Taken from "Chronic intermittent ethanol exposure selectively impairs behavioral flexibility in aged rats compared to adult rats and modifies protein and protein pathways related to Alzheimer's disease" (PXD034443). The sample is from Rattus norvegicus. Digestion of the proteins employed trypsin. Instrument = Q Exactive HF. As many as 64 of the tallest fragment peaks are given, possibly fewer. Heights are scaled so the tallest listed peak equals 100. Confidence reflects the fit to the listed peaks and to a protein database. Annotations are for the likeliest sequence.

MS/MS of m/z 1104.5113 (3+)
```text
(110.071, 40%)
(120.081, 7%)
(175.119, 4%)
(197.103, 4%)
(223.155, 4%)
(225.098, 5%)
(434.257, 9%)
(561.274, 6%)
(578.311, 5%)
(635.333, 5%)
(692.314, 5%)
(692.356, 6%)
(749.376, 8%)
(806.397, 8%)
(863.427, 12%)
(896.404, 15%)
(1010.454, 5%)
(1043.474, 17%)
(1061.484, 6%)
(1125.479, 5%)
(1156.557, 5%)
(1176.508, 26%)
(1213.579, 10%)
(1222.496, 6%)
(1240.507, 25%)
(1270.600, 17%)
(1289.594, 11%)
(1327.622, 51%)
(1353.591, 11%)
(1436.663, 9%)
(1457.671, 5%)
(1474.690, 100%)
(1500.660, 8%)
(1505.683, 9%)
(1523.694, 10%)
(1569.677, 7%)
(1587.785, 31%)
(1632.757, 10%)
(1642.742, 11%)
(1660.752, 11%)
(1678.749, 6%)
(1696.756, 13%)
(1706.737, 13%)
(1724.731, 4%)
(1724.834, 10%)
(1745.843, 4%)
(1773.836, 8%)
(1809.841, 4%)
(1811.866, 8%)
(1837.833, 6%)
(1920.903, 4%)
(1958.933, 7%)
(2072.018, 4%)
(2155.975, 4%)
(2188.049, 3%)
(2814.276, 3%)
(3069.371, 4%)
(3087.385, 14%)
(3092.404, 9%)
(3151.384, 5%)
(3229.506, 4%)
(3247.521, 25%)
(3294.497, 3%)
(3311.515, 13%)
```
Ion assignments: 110.07 imm H, 120.08 imm F, 175.12 y1, 197.10 int. SH-CO, 225.10 int. SH, 434.26 b1, 561.27 y5, 578.31 b3, 635.33 b4, 692.31 y6, 692.36 b5, 749.38 b6, 806.40 b7, 896.40 y8, 1010.45 b9, 1043.47 y9, 1061.48 b10-CH4SO, 1125.48 b10, 1156.56 y10, 1176.51 b11-CH4SO, 1213.58 y11, 1222.50 b11-H2O, 1240.51 b11, 1270.60 y12, 1289.59 b12-CH4SO, 1327.62 y13, 1353.59 b12, 1436.66 b13-CH4SO, 1457.67 y14-NH3, 1474.69 y14, 1500.66 b13, 1523.69 b14-CH4SO, 1569.68 b14-H2O, 1587.79 y15, 1660.75 b15-CH4SO, 1706.74 b15-H2O, 1724.83 y16, 1773.84 b16-CH4SO, 1809.84 a16, 1811.87 y17, 1837.83 b16, 1920.90 b17-CH4SO, 1958.93 y18, 2072.02 y19, 2155.98 b20, 2814.28 y29-CH4SO, 3311.52 precursor
Proposed peptide: (tmtpro)-EGSGGGGGM(ox)DDIFSHIFGGGLFGFMGNQSR
Match confidence: 0.99
Modifications: a TMTpro tag on the N-terminus and oxidation on M9; Monoisotopic mass: 3310.5096 Da; Bond coverage: 23 of 29; From protein: DnaJ homolog subfamily A member 2 (Dnaja2, O35824); Species: Rattus norvegicus; Residues whose order the peaks leave open: G2-S3, G8-M9, G23-F24, G26-S29